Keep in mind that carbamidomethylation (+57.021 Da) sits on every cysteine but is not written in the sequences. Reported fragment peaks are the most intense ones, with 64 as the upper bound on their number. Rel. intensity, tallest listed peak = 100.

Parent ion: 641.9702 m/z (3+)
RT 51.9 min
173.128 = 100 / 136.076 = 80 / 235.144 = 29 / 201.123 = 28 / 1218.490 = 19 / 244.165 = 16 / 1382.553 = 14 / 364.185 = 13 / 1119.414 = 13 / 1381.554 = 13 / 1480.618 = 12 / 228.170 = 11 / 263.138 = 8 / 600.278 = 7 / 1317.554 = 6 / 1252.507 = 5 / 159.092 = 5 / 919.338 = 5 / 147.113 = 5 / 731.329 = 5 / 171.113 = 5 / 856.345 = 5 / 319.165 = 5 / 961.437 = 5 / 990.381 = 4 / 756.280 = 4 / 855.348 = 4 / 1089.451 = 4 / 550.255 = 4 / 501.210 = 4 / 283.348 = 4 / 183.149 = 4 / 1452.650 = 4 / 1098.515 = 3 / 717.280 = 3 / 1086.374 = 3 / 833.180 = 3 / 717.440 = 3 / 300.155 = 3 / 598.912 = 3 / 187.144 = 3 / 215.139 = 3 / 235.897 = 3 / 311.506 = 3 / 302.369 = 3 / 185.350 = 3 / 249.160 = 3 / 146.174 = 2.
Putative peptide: SLYVAEYHSESGEEVKP (highly likely, 90%)
Molecular formula: C85H126N20O31
Calculated mass: 1922.8898 Da
Precursor error: -0.5 ppm
Explained intensity: 63%
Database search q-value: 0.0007
Precursor neutral mass: 1922.889 Da
Order not shown by the fragments: S1-L2, A5-Y7, S9-V15, K16-P17
What each peak is: 173.128 [a2]; 136.076 [immonium Y]; 235.144 [internal YV-CO]; 201.123 [b2]; 244.165 [y2]; 364.185 [b3]; 228.170 [internal VK]; 263.138 [internal YV]; 731.329 [y13²⁺]; 171.113 [internal VA]; 961.437 [y9]; 501.210 [internal AEYH]; 1098.515 [y10]; 300.155 [internal VAE]

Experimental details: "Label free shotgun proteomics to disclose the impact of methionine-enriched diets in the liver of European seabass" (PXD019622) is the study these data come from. The biological source of the sample is Dicentrarchus labrax. Recorded for this sample: material: liver; time: 85 days of feeding. The proteins underwent trypsin digestion. The spectra were recorded on Q Exactive.